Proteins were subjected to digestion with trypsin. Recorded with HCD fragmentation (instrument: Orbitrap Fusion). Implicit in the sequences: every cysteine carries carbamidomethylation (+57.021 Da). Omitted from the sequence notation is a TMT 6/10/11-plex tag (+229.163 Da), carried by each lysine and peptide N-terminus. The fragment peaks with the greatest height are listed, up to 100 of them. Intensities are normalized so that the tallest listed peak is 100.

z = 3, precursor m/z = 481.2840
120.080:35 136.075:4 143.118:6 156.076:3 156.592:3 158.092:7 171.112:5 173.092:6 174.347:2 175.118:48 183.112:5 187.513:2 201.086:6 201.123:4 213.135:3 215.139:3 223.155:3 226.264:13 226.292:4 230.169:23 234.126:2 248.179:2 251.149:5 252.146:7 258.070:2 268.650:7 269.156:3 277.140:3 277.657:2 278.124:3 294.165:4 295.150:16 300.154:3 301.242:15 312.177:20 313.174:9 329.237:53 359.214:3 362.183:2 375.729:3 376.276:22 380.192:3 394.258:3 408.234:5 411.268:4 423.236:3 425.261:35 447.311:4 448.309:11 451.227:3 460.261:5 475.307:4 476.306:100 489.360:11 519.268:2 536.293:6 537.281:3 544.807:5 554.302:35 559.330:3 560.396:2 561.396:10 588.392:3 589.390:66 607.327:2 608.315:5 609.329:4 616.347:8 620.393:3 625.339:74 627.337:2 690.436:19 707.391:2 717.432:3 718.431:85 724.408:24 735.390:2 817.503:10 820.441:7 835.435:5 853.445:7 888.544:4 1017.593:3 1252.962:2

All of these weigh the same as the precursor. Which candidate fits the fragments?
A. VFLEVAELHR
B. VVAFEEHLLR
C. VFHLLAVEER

Option A, VFLEVAELHR. Per candidate, the matched b and y ions number 17 for A, 2 for B and 3 for C.

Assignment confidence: high, 99%
Annotation: {"imm F": 120.08, "internal-VA-CO": 143.12, "y(2)^2+": 156.59, "y(1)-NH3": 158.09, "internal-VA": 171.11, "internal-AE-CO": 173.09, "y(1)": 175.12, "internal-AE": 201.09, "y(3)^2+": 213.14, "internal-LH-CO": 223.16, "whole tag": 230.17, "internal-LH": 251.15, "y(4)-H2O^2+": 268.65, "y(4)^2+": 277.66, "y(2)-H2O": 294.17, "y(2)-NH3": 295.15, "internal-EVA": 300.15, "a(1)": 301.24, "y(2)": 312.18, "y(5)^2+": 313.17, "b(1)": 329.24, "internal-ELH-H2O": 362.18, "internal-ELH": 380.19, "y(3)-NH3": 408.23, "y(3)": 425.26, "a(2)": 448.31, "internal-AELH": 451.23, "b(2)": 476.31, "y(4)-H2O": 536.29, "y(4)-NH3": 537.28, "y(4)": 554.30, "a(3)": 561.40, "b(3)": 589.39, "y(5)-H2O": 607.33, "y(5)-NH3": 608.32, "y(5)": 625.34, "a(4)": 690.44, "b(4)": 718.43, "y(6)": 724.41, "b(5)": 817.50, "y(7)-H2O": 835.44, "y(7)": 853.45, "b(6)": 888.54}